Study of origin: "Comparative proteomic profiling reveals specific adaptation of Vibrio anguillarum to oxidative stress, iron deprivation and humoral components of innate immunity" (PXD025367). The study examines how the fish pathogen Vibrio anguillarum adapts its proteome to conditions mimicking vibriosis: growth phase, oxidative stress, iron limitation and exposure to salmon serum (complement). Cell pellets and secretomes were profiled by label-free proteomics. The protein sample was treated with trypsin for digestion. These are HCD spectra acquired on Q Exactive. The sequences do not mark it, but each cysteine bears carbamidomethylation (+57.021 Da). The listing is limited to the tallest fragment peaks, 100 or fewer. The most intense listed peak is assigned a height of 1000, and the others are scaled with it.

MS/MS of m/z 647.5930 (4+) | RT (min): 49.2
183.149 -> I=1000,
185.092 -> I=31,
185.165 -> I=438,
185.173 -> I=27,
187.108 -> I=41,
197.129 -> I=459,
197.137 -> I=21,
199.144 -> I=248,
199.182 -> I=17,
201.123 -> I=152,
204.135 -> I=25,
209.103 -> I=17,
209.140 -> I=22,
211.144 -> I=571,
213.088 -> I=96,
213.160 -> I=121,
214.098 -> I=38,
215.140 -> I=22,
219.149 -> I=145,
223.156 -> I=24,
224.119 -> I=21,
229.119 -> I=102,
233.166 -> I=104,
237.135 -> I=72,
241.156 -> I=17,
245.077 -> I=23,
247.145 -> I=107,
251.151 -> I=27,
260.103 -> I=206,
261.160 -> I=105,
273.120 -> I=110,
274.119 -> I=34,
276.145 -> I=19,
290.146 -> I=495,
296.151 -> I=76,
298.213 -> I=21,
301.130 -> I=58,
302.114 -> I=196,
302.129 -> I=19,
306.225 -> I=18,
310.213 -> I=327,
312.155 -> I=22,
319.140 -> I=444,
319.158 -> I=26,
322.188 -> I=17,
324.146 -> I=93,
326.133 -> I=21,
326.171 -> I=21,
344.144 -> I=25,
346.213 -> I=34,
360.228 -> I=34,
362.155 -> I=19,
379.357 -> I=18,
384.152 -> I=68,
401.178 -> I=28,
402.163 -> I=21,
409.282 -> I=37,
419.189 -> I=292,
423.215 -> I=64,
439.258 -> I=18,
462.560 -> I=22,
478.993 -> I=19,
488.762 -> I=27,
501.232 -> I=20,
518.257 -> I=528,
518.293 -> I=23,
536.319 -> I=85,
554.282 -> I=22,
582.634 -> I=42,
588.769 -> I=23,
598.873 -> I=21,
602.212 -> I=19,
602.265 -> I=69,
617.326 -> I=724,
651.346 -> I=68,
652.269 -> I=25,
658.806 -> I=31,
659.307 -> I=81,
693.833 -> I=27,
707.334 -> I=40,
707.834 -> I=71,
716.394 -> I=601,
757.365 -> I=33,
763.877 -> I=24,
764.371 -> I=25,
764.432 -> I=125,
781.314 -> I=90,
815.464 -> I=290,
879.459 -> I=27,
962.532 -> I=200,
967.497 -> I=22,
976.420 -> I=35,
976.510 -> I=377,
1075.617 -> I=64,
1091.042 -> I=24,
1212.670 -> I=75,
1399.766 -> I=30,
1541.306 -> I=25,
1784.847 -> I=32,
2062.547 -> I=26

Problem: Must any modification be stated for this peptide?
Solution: No reportable modification.

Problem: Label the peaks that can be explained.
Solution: 290.146 y2, 419.189 y3, 518.257 y4, 617.326 y5, 716.394 y6, 815.464 y7, 962.532 y8, 1075.617 y9, 1212.670 y10, 197.129 b2, 310.213 b3, 409.282 b4, 273.120 y2-17, 401.178 y3-18, 402.163 y3-17, 501.232 y4-17, 298.213 internal VVV, 326.133 internal VED-18, 344.144 internal VED, 346.213 internal FVV, 360.228 internal LFV, 423.215 internal HVW, 439.258 internal PLVE, 554.282 internal PLVED

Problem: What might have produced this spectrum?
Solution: VPLVEDDNAHVWHLFVVVVEDR
Posterior probability: 0.99
Competing matches: none in contention
Looks chimeric with: NGFPDLDTLFR [z=2] - 319.140 b3, 322.188 y2, 536.319 y4, 651.346 y5, 764.432 y6, 879.459 y7, 976.510 y8